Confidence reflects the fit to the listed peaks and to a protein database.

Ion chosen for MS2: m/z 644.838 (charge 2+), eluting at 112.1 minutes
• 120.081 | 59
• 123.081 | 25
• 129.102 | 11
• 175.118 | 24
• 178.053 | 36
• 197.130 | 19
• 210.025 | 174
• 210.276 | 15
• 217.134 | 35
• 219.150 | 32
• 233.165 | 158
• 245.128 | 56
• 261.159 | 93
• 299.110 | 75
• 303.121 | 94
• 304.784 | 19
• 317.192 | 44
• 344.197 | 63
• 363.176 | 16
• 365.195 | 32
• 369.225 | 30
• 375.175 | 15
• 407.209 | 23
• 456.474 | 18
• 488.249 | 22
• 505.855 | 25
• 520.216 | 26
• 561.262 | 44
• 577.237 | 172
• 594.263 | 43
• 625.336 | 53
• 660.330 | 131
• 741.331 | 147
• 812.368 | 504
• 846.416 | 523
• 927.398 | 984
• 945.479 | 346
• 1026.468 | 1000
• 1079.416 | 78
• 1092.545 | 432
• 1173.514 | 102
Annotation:
| m/z | ion |
|---|---|
| 175.118 | y1 +R |
| 317.192 | y3 +AA |
| 561.262 | y5 +ED |
| 660.330 | y6 +V |
| 846.416 | y7 +W |
| 945.479 | y8 +V |
| 1092.545 | y9 +F |
| 197.130 | b2 +VP |
| 344.197 | b3 +F |
| 120.081 | imm. F |
Candidate: VPFVWVEDAAR
Probability: 0.99
Also possible: nothing close
Modified residues: none
Molecular formula: C61H89N15O16
Calculated monoisotopic mass: 1287.6612 Da
Bonds covered: 7 of 10
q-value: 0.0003
From protein: Ketoreductase domain-containing protein (CHLRE_10g442200v5, A8II92)
Organism: Chlamydomonas reinhardtii
Measured neutral mass: 1287.661 Da
Order taken from the database: V1-P2, E7-D8

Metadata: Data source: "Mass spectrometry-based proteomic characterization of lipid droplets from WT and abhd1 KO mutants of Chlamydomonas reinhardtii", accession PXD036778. Sample from Chlamydomonas reinhardtii. Protease used: trypsin. MS used: Q Exactive HF.